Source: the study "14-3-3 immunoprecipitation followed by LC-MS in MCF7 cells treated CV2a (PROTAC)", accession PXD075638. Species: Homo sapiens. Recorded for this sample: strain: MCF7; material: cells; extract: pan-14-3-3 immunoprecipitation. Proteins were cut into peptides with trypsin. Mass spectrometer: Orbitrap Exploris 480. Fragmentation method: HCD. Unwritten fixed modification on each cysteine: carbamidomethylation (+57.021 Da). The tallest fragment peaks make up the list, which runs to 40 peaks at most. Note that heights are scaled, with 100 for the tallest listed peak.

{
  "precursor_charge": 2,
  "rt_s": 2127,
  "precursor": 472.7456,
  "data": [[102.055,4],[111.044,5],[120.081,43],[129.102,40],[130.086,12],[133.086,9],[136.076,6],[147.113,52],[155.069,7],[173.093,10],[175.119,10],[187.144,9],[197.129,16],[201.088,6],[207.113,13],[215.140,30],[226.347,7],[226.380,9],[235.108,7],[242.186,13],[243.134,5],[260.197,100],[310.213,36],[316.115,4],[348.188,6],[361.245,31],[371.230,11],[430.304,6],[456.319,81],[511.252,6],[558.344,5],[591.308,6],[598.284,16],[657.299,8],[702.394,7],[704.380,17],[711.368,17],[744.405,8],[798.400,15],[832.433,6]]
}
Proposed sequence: AEDAPWKK, tentative
Measured neutral mass: 943.477 Da
What each peak is: 147.113 [y1], 129.102 [y1-H2O], 130.086 [y1-NH3], 173.093 [a2], 744.405 [y6], 201.088 [b2], 558.344 [y4], 102.055 [imm. E], 316.115 [b3]